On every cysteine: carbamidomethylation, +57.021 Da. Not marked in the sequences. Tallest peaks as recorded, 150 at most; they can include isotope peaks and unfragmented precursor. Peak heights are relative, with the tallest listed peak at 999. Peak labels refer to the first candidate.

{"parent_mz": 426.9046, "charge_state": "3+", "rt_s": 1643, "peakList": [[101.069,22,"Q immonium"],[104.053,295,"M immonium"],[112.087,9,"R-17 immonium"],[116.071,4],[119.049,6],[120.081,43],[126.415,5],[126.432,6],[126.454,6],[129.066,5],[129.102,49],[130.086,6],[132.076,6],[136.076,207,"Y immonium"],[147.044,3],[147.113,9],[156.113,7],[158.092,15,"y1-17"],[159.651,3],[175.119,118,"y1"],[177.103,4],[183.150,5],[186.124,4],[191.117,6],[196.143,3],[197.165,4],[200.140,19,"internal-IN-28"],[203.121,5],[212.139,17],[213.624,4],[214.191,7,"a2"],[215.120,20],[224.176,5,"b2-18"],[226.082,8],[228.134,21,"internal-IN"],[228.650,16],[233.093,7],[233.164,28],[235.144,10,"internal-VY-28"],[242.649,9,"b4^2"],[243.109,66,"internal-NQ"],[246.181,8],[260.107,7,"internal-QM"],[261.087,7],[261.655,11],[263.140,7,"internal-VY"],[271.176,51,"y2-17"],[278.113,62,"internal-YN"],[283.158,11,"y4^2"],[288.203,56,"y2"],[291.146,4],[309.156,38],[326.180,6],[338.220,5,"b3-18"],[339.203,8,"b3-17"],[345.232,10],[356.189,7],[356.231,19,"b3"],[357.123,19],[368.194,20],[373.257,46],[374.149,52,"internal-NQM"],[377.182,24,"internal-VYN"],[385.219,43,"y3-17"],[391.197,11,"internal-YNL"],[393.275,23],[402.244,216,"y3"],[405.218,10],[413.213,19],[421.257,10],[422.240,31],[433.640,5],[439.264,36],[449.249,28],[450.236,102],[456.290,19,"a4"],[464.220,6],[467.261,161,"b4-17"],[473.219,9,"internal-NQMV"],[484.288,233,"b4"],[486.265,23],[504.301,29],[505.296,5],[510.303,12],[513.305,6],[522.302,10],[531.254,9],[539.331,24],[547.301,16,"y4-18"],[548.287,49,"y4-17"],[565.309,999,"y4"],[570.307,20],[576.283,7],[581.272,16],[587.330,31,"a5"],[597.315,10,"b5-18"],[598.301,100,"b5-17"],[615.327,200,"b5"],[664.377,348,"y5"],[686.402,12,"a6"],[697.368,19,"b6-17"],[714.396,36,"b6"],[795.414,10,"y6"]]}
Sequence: KINQMVYNLR
Reliability: 99%
Modified residues: none; Chemical formula: C56H95N17O15S; Precursor error: +0.4 ppm; Matched intensity: 80%; Backbone bonds with an ion: 7 of 9; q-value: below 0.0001; Species: Sordaria macrospora; Order not shown by the fragments: K1-N3

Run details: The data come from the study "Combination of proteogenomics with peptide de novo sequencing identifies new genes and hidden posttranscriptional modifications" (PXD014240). This sample is of Sordaria macrospora origin. Recorded for this sample: strain: R19027 (wild type); genotype: wild type; genome: PRJNA391581; material: mycelium; time: 7 days; medium: BMM liquid medium; method: trypsin digestion, pH 8. The digest was prepared with trypsin.